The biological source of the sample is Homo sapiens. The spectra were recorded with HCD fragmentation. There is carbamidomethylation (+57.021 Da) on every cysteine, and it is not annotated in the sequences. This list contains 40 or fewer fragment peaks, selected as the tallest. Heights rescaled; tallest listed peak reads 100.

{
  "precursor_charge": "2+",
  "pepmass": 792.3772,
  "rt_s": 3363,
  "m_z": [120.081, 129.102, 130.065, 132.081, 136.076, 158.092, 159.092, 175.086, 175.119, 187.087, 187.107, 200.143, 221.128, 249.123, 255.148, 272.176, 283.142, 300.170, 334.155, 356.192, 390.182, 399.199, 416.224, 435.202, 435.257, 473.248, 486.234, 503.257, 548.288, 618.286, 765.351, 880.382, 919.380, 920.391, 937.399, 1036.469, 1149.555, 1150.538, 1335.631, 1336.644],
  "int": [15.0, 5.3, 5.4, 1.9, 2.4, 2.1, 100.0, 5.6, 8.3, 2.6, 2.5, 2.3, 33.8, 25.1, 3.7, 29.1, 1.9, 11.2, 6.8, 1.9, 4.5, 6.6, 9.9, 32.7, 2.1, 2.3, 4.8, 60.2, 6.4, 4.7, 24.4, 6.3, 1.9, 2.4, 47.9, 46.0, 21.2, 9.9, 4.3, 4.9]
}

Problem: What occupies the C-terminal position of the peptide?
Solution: The residue is arginine (R).

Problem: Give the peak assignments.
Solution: 175.119 [y1 +R] | 416.224 [y4 +PSG] | 503.257 [y5 +S] | 618.286 [y6 +D] | 765.351 [y7 +F] | 880.382 [y8 +D] | 937.399 [y9 +G] | 1036.469 [y10 +V] | 1149.555 [y11 +I] | 1335.631 [y12 +W] | 249.123 [b2 +TF] | 435.202 [b3 +W] | 548.288 [b4 +I] | 158.092 [y1-17] | 399.199 [y4-17] | 486.234 [y5-17] | 221.128 [a2] | 272.176 [int WI-28] | 300.170 [int WI] | 334.155 [int FW] | 120.081 [imm F] | 159.092 [imm W] | 1336.644 [y12 isotope]

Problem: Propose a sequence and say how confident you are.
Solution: TFWIVGDFDSPSGR
Conf.: 99%